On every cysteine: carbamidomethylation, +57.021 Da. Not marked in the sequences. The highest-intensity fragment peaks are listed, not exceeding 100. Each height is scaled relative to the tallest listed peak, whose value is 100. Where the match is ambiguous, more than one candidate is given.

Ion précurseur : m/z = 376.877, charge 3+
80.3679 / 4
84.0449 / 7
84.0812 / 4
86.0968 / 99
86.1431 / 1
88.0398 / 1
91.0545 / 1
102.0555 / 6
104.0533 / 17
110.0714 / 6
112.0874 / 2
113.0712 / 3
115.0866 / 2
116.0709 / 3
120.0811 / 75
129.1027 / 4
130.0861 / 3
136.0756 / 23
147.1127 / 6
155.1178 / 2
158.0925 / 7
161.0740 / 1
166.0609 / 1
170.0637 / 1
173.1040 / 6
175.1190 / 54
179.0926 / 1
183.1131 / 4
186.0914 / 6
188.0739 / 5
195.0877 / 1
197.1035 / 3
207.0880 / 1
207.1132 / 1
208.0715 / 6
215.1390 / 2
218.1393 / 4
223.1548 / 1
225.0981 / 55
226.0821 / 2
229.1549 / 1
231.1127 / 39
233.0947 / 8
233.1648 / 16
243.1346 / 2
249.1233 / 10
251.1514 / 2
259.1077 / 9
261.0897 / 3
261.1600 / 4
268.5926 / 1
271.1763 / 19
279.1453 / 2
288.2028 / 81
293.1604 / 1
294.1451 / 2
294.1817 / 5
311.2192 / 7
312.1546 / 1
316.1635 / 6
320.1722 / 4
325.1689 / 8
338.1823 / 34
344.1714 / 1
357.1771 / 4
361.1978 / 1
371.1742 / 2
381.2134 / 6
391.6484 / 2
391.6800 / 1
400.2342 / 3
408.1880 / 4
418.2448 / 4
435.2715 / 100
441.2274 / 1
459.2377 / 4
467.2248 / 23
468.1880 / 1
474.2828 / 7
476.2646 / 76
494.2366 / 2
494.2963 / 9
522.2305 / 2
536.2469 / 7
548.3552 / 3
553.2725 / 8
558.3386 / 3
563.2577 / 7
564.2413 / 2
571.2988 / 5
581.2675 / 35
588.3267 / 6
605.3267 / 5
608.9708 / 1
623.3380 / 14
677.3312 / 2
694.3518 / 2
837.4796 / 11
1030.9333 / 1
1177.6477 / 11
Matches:
1. SHIENIFIR - high, 99%
Modifications: none
Elemental formula: C51H81N15O14
Calculated monoisotopic mass: 1127.6087 Da
Backbone bonds with an ion: 7 of 8
Stretches of unproven order: S1-H2
Annotated peaks: 435.2715 y3; 86.0968 imm(L/I); 288.2028 y2; 120.0811 imm(F); 225.0981 b2; 175.1190 y1; 581.2675 b5; 338.1823 b3; 467.2248 b4; 271.1763 y2-NH3; 233.1648 IF-CO internal; 553.2725 a5; 84.0449 imm(E-H2O); 563.2577 b5-H2O; 158.0925 y1-NH3; 110.0714 imm(H); 102.0555 imm(E); 418.2448 y3-NH3; 357.1771 IEN internal; 261.1600 IF internal; 218.1393 y3^2+; 320.1722 b3-H2O; 548.3552 y4; 197.1035 a2; 112.0874 imm(R-NH3); 215.1390 IE-CO internal; 494.2366 HIEN internal; 243.1346 IE internal; 564.2413 b5-NH3; 694.3518 b6; 251.1514 HI internal; 677.3312 b6-NH3; 207.0880 b2-H2O; 223.1548 HI-CO internal

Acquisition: Sample details: organism: Treponema phagedenis; material: cell pellet. The digesting enzyme was trypsin. Measured on Q Exactive.